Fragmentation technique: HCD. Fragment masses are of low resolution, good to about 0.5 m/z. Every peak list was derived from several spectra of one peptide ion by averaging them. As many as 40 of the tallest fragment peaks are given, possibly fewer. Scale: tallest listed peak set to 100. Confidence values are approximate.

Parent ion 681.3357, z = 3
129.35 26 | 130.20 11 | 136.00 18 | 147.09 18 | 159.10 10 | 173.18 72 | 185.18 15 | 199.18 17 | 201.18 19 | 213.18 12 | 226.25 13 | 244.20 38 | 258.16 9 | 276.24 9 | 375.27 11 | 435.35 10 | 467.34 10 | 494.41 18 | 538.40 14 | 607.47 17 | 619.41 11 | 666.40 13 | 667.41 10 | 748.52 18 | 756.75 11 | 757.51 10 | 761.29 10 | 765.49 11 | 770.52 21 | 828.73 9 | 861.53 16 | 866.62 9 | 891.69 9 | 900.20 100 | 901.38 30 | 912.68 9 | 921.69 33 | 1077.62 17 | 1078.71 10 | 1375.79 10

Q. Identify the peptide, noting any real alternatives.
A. SLSELHAQVSELEDEVEK [99%]

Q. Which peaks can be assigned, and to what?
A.
173.18,a2+
921.69,y16++
201.18,b2+
147.09,y1+
748.52,y6+
1077.62,y9+
861.53,y7+
619.41,y5+
375.27,y3+
1078.71,y9+ iso1
1375.79,y12+
276.24,y2+
866.62,b8+
258.16,y2-H2O+
912.68,y16-H2O++